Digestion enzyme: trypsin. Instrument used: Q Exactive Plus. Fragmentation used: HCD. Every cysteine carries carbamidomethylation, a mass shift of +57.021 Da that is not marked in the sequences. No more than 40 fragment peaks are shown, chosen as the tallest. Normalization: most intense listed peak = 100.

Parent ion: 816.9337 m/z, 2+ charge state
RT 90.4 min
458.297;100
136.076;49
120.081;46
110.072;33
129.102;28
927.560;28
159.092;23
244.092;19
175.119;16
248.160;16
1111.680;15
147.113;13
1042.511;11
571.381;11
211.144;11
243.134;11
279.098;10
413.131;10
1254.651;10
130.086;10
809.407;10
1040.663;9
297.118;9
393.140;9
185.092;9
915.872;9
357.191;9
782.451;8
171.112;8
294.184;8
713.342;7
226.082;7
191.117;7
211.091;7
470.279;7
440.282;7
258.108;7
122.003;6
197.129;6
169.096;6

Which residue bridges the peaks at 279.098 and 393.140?
The spacing comes out at 114.042. That corresponds to asparagine (N), residue mass 114.043.

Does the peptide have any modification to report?
No reportable modification.

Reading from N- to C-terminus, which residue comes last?
The residue is lysine (K).

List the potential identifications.
* YDNEAIGLWLPLTK (99%)

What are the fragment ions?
{"129.102": "y1-H2O+", "130.086": "y1-NH3+", "136.076": "imm. Y", "147.113": "y1+", "159.092": "imm. W", "171.112": "IG internal", "211.144": "LP internal", "226.082": "NE-H2O internal", "244.092": "NE internal", "248.160": "y2+", "279.098": "b2+", "357.191": "GLW internal", "393.140": "b3+", "440.282": "y4-H2O+", "458.297": "y4+", "470.279": "IGLW internal", "571.381": "y5+", "927.560": "y8+", "1111.680": "y10+"}

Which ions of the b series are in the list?
b2 and b3.

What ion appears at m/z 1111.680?
At m/z 1111.680: y10+, corresponding to the last 10 residues (AIGLWLPLTK), charge 1+.

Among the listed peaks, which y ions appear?
y1, y2, y4, y5, y8 and y10.

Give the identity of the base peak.
m/z 458.297: y4+, the last 4 residues (PLTK), charge 1+.